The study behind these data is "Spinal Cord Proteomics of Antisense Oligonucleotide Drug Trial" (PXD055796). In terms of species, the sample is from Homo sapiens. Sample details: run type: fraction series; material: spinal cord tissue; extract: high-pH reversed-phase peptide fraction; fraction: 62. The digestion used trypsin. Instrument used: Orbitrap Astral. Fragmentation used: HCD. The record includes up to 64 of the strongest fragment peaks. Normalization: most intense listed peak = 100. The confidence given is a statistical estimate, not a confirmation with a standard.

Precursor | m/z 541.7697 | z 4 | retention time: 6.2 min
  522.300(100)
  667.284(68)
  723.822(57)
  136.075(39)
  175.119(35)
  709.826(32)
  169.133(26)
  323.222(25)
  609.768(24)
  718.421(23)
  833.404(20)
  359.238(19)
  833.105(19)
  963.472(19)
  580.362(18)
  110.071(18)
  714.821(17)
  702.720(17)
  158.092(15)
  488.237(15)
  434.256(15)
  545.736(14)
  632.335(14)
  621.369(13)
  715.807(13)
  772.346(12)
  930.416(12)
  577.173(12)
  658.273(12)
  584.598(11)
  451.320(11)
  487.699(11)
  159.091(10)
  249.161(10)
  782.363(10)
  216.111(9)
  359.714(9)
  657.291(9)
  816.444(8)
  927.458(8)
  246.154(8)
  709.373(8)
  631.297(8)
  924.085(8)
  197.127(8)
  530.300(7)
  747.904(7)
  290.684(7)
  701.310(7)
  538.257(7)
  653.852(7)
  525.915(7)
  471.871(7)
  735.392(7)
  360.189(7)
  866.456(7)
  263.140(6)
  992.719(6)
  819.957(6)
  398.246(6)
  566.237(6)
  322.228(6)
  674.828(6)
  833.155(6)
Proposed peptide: (+304.21)-GWDSSHEDDLPVYLAR
Certainty: 99%
Mods: a TMTpro tag on the N-terminus
Mass error: -2.8 ppm
Matched intensity: 53%
Bond coverage: 8 of 15
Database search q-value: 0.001
From protein: Isoform LCRMP-4 of Dihydropyrimidinase-related protein 3 (DPYSL3, Q14195-2)
Protein's organism: Homo sapiens
Observed mass: 2163.050 Da
Order taken from the database: G1-D8
Matched peaks: 110.071 is immonium H | 136.075 is immonium Y | 158.092 is y1-NH3 | 159.091 is immonium W | 169.133 is int PV-CO | 175.119 is y1 | 197.127 is int PV | 246.154 is y2 | 359.238 is y3 | 359.714 is y6(2+) | 360.189 is int PVY | 522.300 is y4 | 530.300 is b2-H2O | 609.768 is b8(2+) | 621.369 is y5 | 658.273 is b9-H2O(2+) | 667.284 is b9(2+) | 714.821 is b10-H2O(2+) | 718.421 is y6 | 723.822 is b10(2+) | 772.346 is b11(2+)